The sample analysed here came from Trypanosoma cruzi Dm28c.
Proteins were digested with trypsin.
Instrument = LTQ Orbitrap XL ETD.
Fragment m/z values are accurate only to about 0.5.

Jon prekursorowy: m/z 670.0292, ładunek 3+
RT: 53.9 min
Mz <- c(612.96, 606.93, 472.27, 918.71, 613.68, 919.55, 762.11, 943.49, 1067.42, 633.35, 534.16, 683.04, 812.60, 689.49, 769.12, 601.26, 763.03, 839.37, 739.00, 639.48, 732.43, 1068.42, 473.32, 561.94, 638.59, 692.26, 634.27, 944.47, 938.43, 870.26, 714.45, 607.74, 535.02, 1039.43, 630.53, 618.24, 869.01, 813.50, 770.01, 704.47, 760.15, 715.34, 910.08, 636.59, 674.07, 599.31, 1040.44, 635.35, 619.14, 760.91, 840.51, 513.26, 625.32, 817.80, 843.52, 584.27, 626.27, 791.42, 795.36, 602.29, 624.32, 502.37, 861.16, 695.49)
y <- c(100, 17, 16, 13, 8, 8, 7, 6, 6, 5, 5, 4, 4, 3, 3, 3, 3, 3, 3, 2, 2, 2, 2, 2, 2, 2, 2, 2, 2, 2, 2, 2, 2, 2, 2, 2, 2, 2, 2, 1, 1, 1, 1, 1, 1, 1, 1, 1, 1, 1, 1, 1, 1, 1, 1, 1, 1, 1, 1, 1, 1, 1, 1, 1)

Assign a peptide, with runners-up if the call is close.
TAPDTPIRVDVELEPSLR
Reliability: 0.99
Alternative assignments: none close

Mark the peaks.
472.27 y4
473.32 y4 M+1
601.26 y5
602.29 y5 M+1
606.93 y16-H2O³⁺
612.96 y16³⁺
762.11 y13²⁺
769.12 b14²⁺
812.60 y14²⁺
918.71 y16²⁺

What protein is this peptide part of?
Uncharacterized protein (TCDM_08063, V5BD11), residues 57 to 74.

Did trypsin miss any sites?
1 skipped, after R8.

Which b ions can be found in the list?
b14.